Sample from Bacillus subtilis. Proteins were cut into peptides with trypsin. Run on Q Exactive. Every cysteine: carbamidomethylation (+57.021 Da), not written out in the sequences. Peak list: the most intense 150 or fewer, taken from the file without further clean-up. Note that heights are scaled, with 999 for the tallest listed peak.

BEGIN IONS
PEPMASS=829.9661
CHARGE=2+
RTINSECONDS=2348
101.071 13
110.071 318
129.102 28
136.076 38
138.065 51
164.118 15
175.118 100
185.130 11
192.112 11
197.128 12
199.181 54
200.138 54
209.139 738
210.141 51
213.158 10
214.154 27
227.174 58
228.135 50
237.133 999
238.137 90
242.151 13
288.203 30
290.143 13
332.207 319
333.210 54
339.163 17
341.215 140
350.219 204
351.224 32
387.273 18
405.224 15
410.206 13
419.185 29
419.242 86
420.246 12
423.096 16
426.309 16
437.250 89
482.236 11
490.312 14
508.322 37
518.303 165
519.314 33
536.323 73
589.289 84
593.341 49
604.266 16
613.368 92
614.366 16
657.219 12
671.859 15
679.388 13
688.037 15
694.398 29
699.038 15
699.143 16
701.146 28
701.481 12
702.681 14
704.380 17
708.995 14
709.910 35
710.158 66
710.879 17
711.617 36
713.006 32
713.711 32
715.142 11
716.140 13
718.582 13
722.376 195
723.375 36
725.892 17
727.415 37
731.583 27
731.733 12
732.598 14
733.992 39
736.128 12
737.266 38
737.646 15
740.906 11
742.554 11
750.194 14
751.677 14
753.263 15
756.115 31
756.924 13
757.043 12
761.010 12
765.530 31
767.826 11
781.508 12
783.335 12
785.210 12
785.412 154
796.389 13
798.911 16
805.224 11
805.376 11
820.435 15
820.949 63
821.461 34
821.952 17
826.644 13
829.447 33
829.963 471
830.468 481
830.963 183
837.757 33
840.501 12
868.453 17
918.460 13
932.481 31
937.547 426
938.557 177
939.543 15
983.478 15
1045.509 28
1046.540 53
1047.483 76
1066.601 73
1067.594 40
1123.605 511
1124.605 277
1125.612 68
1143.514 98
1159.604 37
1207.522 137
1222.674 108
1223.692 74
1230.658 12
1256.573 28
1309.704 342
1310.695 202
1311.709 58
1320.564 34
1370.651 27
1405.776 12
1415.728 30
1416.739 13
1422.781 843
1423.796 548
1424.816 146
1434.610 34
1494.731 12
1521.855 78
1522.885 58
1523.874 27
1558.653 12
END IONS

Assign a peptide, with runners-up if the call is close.
HVLSVGEPLNPEVIR [0.99]

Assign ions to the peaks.
H immonium	110.071
y1	175.118
internal-LN-CO	200.138
a2	209.139
a2 isotope	210.141
internal-VL	213.158
internal-LN	228.135
b2	237.133
b2 isotope	238.137
y2	288.203
b3-H2O	332.207
b3-H2O isotope	333.210
b3	350.219
b3 isotope	351.224
y3	387.273
b4-H2O	419.242
b4-H2O isotope	420.246
b4	437.250
a5	508.322
b5-H2O	518.303
b5	536.323
b6	593.341
y5	613.368
y5 isotope	614.366
b7-H2O	704.380
b7	722.376
b7 isotope	723.375
y6	727.415
precursor-H2O 2+	820.949
precursor 2+	829.963
precursor 2+ isotope	830.468
precursor 2+ 2nd isotope	830.963
y7	840.501
y8	937.547
y8 isotope	938.557
y9	1066.601
y10	1123.605
y10 isotope	1124.605
y10 2nd isotope	1125.612
y11	1222.674
y12	1309.704
y13-NH3	1405.776
y13	1422.781
y13 isotope	1423.796
y14	1521.855
Looks chimeric with: ILNICDM(ox)PVGIEDR (2+), giving b2 227.174, y2 290.143, b3 341.215, y3 419.185, y7 785.412, y9 1047.483